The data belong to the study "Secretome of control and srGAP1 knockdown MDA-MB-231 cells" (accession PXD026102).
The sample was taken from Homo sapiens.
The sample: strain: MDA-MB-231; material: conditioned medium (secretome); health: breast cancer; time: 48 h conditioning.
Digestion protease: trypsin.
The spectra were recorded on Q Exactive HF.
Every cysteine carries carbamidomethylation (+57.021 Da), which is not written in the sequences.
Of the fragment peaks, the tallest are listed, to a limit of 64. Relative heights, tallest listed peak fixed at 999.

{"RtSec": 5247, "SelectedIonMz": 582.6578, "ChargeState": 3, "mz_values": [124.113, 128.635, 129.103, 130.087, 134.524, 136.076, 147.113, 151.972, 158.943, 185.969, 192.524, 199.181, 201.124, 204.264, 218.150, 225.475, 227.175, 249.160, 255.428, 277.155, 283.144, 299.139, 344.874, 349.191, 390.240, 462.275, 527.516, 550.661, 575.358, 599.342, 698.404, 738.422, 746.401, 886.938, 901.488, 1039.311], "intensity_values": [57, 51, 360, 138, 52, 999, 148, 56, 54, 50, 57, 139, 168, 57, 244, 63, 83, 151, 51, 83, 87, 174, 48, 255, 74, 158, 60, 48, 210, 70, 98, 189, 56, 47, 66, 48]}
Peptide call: DLKELVFYYLIMAK
Est. probability: 0.99
PTMs: none
Molecular formula: C85H132N16O21S
Precursor mass error: +2.4 ppm
Share of listed intensity explained: 77%
Bonds covered: 9 of 13
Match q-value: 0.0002
Organism: Bos taurus
Order not shown by the fragments: D1-L5
Fragment matches:
129.103	y1-H2O
130.087	y1-NH3
136.076	Imm-Y
147.113	y1
199.181	int. LI-CO
201.124	a2
218.150	y2
227.175	int. LI
249.160	int. YL-CO
277.155	int. YL
349.191	y3
390.240	int. YLI
462.275	y4
575.358	y5
599.342	b5
698.404	b6
738.422	y6
901.488	y7